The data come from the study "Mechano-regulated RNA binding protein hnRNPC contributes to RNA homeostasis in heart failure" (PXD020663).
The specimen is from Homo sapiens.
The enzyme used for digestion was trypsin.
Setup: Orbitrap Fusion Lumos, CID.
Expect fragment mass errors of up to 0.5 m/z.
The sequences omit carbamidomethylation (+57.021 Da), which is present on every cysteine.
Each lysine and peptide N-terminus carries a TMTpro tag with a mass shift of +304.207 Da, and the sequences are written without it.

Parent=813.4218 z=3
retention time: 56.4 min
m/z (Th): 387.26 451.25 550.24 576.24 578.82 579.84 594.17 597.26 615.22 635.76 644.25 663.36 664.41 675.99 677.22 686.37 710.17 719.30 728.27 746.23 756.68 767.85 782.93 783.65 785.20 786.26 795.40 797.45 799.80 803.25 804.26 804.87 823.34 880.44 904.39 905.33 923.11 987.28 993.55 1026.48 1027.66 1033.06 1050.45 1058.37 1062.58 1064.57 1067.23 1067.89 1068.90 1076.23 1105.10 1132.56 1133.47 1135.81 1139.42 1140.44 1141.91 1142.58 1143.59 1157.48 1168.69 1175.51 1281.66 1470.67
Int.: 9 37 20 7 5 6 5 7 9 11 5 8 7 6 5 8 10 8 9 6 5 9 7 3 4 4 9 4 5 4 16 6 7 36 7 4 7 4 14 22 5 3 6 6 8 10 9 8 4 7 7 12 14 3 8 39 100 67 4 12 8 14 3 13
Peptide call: CEMKITYGQCGDVLR
Confidence in the match: 0.99
PTMs: only the fixed ones; Error: +0.9 ppm; Matched intensity: 23%; Bonds covered: 8 of 14; Protein match: Myosin light chain 3 (MYL3, P08590); Position in protein: 67-81; Taxon: Homo sapiens; Measured neutral mass: 2437.244 Da
Ion assignments: y3+ +VLR 387.26 | y6+ +CGD 719.30 | y8+ +GQ 904.39 | y11+ +ITY 1281.66 | y13++ +MK 923.11 | b2+ +CE 594.17 | b4+ +MK 1157.48 | b5++ +I 635.76 | b6++ +T 686.37 | b7++ +Y 767.85 | b12++ 1026.48 | b14++ +VL 1132.56 | b4-H2O+ 1139.42 | b4-NH3+ 1140.44 | y9+ or b13-H2O++ 1067.23 | y8+ isotope 905.33